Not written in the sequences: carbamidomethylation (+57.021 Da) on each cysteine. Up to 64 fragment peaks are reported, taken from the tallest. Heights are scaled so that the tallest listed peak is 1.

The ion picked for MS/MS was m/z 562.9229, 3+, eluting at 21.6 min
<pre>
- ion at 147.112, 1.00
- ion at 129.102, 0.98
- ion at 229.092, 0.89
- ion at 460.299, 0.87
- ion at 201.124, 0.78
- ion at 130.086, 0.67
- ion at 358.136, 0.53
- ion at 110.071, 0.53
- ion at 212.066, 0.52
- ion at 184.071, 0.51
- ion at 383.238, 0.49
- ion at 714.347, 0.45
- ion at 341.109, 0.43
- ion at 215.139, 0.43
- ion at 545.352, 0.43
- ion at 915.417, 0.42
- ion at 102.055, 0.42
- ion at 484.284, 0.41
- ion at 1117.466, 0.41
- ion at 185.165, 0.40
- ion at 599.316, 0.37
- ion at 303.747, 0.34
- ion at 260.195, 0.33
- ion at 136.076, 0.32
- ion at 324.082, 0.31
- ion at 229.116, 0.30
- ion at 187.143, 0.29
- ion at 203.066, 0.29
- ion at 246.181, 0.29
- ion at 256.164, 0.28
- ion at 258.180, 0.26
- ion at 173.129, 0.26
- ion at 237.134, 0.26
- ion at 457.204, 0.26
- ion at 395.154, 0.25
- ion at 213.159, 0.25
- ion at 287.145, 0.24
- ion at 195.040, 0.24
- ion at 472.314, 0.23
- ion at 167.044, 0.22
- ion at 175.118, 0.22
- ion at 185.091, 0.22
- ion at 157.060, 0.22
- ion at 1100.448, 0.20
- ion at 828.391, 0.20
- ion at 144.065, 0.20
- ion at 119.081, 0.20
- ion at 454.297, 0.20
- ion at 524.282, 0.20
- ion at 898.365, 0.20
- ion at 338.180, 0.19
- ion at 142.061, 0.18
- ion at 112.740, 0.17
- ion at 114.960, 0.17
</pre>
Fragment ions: y1+ = 147.112, y2+ = 246.181, y3+ = 383.238, y4+ = 484.284, y5+ = 599.316, y6+ = 714.347, y7+ = 828.391, y8+ = 915.417, y10+ = 1117.466, b2+ = 229.092, b3+ = 358.136, b4+ = 457.204, y1-H2O+ = 129.102, y1-NH3+ = 130.086, y10-NH3+ = 1100.448, b2-NH3+ = 212.066, b3-NH3+ = 341.109, IS-CO internal = 173.129, VI-CO internal = 185.165, IS internal = 201.124, SD internal = 203.066, VI internal = 213.159, EV internal = 229.116, HV internal = 237.134, THV internal = 338.180, imm(E) = 102.055, imm(H) = 110.071
Hits:
  NNEVISDSNDDTHVK 0.99
Modifications: none; Chemical formula: C67H107N21O30; Calculated mass: 1685.7493 Da; Error: -1.4 ppm; Share of listed intensity explained: 61%; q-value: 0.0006; Protein: Projectin (bt, O76281); Protein positions: 5110-5124; Protein's organism: Drosophila melanogaster

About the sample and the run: The sample analysed here came from Drosophila melanogaster. Recorded for this sample: extract: affinity pull-down. Protein cleavage by trypsin. Instrument = Q Exactive; fragmentation = HCD.